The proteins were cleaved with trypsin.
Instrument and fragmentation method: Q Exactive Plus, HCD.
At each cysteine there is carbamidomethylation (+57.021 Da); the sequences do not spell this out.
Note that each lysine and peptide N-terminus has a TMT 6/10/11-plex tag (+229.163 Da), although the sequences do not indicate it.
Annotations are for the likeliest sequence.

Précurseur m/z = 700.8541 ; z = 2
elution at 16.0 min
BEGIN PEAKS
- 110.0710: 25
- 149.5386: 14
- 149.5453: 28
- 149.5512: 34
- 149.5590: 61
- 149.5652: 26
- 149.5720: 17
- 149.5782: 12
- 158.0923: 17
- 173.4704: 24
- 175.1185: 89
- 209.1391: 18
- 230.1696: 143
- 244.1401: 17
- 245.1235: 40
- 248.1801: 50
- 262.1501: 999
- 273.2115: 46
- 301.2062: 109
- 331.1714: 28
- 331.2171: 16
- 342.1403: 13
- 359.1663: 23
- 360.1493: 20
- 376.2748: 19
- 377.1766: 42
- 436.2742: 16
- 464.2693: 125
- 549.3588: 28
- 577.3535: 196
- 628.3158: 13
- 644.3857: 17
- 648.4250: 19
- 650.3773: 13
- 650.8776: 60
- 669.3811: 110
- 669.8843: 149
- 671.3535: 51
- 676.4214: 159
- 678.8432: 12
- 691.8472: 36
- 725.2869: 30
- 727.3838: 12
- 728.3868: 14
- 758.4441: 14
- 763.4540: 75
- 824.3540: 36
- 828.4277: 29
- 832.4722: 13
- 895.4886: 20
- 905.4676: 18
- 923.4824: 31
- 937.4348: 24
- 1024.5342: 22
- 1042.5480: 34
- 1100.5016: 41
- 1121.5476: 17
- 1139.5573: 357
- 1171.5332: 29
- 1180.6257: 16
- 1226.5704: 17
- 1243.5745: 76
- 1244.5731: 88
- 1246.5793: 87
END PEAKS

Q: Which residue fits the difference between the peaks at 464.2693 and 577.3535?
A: Observed difference: 113.0842. Matching residue: leucine or isoleucine (L/I). Residue mass: 113.0841.

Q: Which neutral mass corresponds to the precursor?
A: Taking the proton mass 1.00728 off the m/z and then multiplying by 2 gives 1399.694 Da.

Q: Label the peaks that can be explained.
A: 158.0923 y1-NH3, 175.1185 y1, 230.1696 cleaved tag, 244.1401 y2-H2O, 245.1235 y2-NH3, 262.1501 y2, 273.2115 a1, 301.2062 b1, 359.1663 y3-H2O, 360.1493 y3-NH3, 377.1766 y3, 436.2742 a2, 464.2693 b2, 549.3588 a3, 577.3535 b3, 648.4250 a4, 676.4214 b4, 691.8472 p-H2O 2+, 725.2869 y6, 763.4540 b5, 824.3540 y7, 895.4886 a6, 905.4676 b6-H2O, 923.4824 b6, 937.4348 y8, 1024.5342 b7, 1100.5016 y9, 1121.5476 b8-H2O, 1139.5573 b8

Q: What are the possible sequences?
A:
1. AYLVSCTN[Deamidated]SR | near certain